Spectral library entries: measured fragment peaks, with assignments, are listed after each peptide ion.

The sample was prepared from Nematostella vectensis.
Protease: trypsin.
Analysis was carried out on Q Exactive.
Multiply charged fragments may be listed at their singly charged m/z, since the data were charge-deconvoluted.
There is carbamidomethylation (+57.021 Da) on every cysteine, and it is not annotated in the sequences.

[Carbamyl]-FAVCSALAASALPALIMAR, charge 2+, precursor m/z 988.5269
136.076 67
138.055 40
175.119 51 y1
191.082 120 b1
193.355 27
223.036 39
252.063 118
254.142 31
260.106 37 internal-VC
262.119 404 b2
266.078 56
284.089 36
301.095 49 internal-CSA-18
319.106 48 internal-CSA
333.191 59 a3
361.188 557 b3
377.196 64 y3
378.213 41
430.208 61
432.189 34 internal-CSAL
490.279 37 y4
499.231 72
500.246 33
517.241 45
521.220 298 b4
590.243 54 b5-18
651.681 30
661.276 580 b6-18
673.331 43
679.288 318 b6
771.455 999 y7
792.375 357 b7
838.001 34
859.948 33
863.409 260 b8
884.535 587 y8
934.445 112 b9
955.582 397 y9
975.475 33
995.588 73
996.575 38
1042.611 723 y10
1113.645 833 y11
1161.413 38
1166.648 36
1184.689 634 y12
1297.766 236 y13
1463.733 47
1471.834 43
1615.867 87 y16
Confidence: highly likely

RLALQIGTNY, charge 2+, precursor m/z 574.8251
84.045 103 imm(Q-17)
84.081 127
86.097 999 imm(L/I)
87.056 164 imm(N)
101.071 68 imm(Q)
102.055 65
104.053 94
110.072 111
120.081 198
129.066 46
129.102 191
130.087 63
136.076 835 imm(Y)
141.066 48
147.113 110
155.082 77
157.134 63
159.077 51
159.092 79
165.055 56
173.129 654
175.119 162
182.081 122 y1
185.165 46
187.107 50
192.102 200
199.181 48
200.140 55
201.123 165
215.139 63
216.098 77
218.151 45
219.149 65
237.123 229
244.093 49
247.108 229
262.071 48
265.118 159
279.097 85 y2-17
286.176 200
287.126 49
296.124 106 y2
322.155 44
346.176 115
403.201 108
404.203 254
404.256 43
454.314 84 b4
517.301 49
524.246 54
582.373 364 b5
638.289 180
667.459 127 a6
695.456 164 b6
704.379 45
752.478 118 b7
785.356 383
825.536 44 a8
853.530 88 b8
884.423 288
947.462 143
950.547 55 b9-17
968.558 108
985.473 84
Confidence: almost certain